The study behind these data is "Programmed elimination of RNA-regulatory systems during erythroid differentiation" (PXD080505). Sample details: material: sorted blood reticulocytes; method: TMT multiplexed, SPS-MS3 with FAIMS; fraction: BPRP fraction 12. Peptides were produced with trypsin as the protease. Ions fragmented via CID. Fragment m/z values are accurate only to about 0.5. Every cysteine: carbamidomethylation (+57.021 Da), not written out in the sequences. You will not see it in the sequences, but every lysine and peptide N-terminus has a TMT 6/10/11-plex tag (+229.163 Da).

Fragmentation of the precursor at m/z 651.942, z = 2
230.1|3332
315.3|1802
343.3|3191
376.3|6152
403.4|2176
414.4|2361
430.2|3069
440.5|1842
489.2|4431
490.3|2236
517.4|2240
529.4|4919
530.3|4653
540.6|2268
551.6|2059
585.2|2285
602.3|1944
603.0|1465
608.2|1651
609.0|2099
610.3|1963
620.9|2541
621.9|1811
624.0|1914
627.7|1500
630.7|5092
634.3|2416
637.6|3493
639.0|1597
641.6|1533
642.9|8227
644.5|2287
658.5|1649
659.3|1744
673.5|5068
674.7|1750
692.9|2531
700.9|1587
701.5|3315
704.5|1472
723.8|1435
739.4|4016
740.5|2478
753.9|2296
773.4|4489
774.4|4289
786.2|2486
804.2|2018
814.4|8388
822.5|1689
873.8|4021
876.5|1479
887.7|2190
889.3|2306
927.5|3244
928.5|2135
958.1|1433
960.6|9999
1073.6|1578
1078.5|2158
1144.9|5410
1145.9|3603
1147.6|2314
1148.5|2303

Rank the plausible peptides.
ISSLALLK
Confidence in the match: 99%
Could also be: none close

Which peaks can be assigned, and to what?
376.3  y1
602.3  y3
673.5  y4
873.8  y6
960.6  y7
343.3  b1
430.2  b2
517.4  b3
701.5  b5
814.4  b6
927.5  b7
315.3  a1
489.2  y2 or a3
642.9  precursor-H2O 2+
674.7  y4 iso1
928.5  b7 iso1

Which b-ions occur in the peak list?
b1, b2, b3, b5, b6 and b7.